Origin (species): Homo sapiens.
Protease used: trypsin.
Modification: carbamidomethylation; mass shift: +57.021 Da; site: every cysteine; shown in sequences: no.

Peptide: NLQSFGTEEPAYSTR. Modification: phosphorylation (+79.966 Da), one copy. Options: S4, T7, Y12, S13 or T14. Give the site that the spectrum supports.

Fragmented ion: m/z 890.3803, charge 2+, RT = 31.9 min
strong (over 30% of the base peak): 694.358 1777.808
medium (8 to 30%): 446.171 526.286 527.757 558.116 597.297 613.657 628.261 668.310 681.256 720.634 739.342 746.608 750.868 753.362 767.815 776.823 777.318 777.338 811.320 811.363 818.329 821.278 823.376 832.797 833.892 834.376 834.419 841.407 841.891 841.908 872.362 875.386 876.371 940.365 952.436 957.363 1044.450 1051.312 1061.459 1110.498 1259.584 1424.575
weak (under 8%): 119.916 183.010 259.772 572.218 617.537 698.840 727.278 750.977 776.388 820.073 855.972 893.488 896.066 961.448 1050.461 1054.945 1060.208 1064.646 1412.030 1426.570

S4 fits b6 at 727.278 and y10 at 1110.498; the alternative, T7, fails to. Fits S4, not Y12: y6 at 694.358, y8 at 952.436 and y10 at 1110.498. Putting the modification on S4 matches y6 at 694.358, y8 at 952.436 and y10 at 1110.498; putting it on S13 does not. Site assignment: S4 (NLQS(ph)FGTEEPAYSTR).

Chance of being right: 0.99
Fragment assignments: 597.297 = y5, 694.358 = y6 +P, 952.436 = y8 +EE, 1110.498 = y10 +GT, 1424.575 = y12 +S(ph)F, 776.823 = y13++ +Q, 727.278 = b6, 957.363 = b8 +TE, 767.815 = y13-H2O++, 841.407 = prec-H3PO4++, 777.318 = y13++ 13C, 841.908 = prec-H3PO4++ 13C